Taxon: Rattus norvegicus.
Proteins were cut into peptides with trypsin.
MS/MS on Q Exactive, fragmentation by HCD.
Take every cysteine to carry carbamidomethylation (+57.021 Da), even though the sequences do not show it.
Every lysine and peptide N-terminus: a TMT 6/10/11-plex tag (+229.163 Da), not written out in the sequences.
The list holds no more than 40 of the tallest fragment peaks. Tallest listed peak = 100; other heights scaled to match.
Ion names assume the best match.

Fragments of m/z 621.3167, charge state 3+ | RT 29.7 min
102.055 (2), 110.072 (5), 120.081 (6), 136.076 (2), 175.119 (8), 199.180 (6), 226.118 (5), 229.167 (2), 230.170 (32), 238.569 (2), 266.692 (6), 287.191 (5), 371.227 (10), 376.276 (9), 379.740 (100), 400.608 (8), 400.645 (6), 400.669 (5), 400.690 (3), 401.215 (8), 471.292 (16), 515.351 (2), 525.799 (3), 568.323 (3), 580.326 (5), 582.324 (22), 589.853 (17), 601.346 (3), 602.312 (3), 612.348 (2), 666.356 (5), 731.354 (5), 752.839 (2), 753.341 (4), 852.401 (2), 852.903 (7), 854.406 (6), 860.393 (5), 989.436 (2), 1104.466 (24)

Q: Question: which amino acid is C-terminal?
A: Lysine (K)

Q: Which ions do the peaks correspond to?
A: 102.055 [immonium E], 230.170 [intact tag], 266.692 [y2++], 287.191 [b1], 371.227 [y4-NH3++], 376.276 [y1], 379.740 [y4++], 515.351 [y2-NH3], 602.312 [b3], 731.354 [b4], 860.393 [b5], 989.436 [b6], 1104.466 [b7]

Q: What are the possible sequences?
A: GWEEEEDPERK
Assignment confidence: very high

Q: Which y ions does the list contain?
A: y1, y2 and y4.

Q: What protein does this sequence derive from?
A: U4/U6.U5 tri-snRNP-associated protein 1 (Sart1, Q5XIW8), residues 544 to 554.

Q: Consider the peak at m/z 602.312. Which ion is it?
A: m/z 602.312 is b3: the first 3 residues (GWE), charge 1+.